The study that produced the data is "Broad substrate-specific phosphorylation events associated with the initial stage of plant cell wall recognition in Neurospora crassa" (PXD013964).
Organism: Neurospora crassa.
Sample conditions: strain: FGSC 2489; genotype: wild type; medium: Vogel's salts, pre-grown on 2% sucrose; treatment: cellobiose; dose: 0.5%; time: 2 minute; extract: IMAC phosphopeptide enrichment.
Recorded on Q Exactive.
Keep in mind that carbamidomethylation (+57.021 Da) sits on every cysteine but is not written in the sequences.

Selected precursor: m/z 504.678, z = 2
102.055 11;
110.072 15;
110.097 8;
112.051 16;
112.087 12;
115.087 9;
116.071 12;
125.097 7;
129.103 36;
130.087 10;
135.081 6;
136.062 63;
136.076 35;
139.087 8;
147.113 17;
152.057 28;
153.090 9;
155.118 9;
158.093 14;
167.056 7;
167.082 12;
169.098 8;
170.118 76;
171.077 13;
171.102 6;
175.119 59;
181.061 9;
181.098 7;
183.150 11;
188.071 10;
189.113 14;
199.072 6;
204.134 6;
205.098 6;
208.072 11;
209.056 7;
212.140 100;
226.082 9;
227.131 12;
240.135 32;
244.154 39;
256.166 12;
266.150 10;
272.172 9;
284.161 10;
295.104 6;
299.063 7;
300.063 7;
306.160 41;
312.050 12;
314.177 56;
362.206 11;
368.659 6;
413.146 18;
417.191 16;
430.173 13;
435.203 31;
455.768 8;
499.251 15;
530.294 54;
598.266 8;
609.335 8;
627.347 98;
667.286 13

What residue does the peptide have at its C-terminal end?
Arginine [R].

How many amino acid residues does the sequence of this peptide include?
A total of 7 residues.

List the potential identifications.
1) ENS[Phospho]YEMR 0.99

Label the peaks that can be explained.
ion	m/z
y1	175.12
y2	306.16
imm. Y	136.08
y3	435.20
y3-H2O	417.19
y1-NH3	158.09
y5-H3PO4	667.29
imm. R-NH3	112.09
a1	102.06
b2-H2O	226.08
y4	598.27

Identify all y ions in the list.
y1, y2, y3 and y4.

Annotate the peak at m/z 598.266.
The m/z 598.266 peak is y4, meaning the last 4 residues (YEMR), charge 1+.